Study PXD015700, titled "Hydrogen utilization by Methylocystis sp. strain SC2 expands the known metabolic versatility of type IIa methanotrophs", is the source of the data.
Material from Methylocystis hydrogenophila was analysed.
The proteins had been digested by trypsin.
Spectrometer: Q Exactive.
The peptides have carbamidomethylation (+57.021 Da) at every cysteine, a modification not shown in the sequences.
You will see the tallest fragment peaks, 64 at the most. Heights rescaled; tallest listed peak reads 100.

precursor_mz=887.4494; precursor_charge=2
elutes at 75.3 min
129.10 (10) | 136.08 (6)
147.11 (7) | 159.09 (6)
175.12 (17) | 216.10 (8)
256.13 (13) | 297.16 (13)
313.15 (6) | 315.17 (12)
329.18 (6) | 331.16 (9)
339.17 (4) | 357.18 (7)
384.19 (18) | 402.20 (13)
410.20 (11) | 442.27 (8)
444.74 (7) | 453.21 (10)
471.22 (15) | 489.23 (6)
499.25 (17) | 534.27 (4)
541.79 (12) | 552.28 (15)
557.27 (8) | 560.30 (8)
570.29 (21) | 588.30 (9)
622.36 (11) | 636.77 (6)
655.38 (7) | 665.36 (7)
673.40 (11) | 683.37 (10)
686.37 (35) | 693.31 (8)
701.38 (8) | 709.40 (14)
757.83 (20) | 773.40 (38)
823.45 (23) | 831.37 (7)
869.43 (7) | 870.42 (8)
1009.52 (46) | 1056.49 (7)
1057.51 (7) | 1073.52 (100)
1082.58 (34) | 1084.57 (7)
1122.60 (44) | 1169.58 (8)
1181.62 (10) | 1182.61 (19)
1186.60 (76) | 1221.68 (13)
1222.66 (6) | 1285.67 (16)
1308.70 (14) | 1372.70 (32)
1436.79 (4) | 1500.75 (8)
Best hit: SSVGASVLWNSPM[Oxidation]GPIR
Confidence: 0.99
Mods: oxidation on M13
Chemical formula: C77H124N22O24S
Precursor error: -2.1 ppm
Matched intensity: 66%
Cleavages seen: 9 of 16
Protein match: Outer membrane protein assembly factor BamA (bamA, A0ABX6EGE8)
What each peak is: 159.09 imm(W); 175.12 y_1; 216.10 int. GAS; 256.13 b_3-H2O; 313.15 b_4-H2O; 315.17 int. SVGA; 331.16 b_4; 384.19 b_5-H2O; 402.20 b_5; 442.27 y_4; 471.22 b_6-H2O; 489.23 b_6; 560.30 a_7; 570.29 b_7-H2O; 588.30 b_7; 622.36 y_6-CH4SO; 683.37 b_8-H2O; 686.37 y_6; 701.38 b_8; 709.40 y_7-CH4SO; 773.40 y_7; 823.45 y_8-CH4SO; 870.42 y_8-NH3; 1009.52 y_9-CH4SO; 1056.49 y_9-NH3; 1073.52 y_9; 1122.60 y_10-CH4SO; 1169.58 y_10-NH3; 1186.60 y_10; 1285.67 y_11; 1372.70 y_12